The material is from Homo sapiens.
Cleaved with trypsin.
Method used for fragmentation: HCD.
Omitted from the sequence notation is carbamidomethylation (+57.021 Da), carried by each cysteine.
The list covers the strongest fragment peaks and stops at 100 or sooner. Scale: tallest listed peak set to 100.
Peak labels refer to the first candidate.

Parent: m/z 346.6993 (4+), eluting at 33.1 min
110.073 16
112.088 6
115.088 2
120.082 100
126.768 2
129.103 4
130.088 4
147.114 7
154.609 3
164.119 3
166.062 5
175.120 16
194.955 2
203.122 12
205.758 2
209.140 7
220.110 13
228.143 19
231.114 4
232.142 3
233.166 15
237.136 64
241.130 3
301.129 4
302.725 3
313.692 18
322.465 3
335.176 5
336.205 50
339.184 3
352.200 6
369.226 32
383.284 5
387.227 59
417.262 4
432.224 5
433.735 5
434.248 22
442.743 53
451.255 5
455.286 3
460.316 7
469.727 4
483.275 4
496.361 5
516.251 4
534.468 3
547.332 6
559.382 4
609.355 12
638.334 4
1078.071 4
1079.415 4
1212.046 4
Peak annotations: [(175.120, "y(1)+"), (369.226, "y(3)+"), (313.692, "y(5)++"), (387.227, "y(6)++"), (451.255, "y(7)++"), (237.136, "b(2)+"), (336.205, "b(3)+"), (483.275, "b(4)+"), (352.200, "y(3)-NH3+"), (609.355, "y(5)-NH3+"), (442.743, "y(7)-NH3++"), (209.140, "a(2)+"), (110.073, "Imm-H"), (112.088, "Imm-R-NH3"), (120.082, "Imm-F")]
Proposed sequence: VHVFQFTRPPR
Est. probability: 0.99
Other possibilities: -
Modified residues: none; Elemental formula: C65H98N20O14; Theoretical neutral mass: 1382.7571 Da; Matched intensity: 68%; Backbone bonds with an ion: 7 of 10; Protein: Ectonucleoside triphosphate diphosphohydrolase 6 (ENTPD6, O75354); Taxon: Homo sapiens; Measured neutral mass: 1382.768 Da; Residues whose order the peaks leave open: V1-H2, T7-R8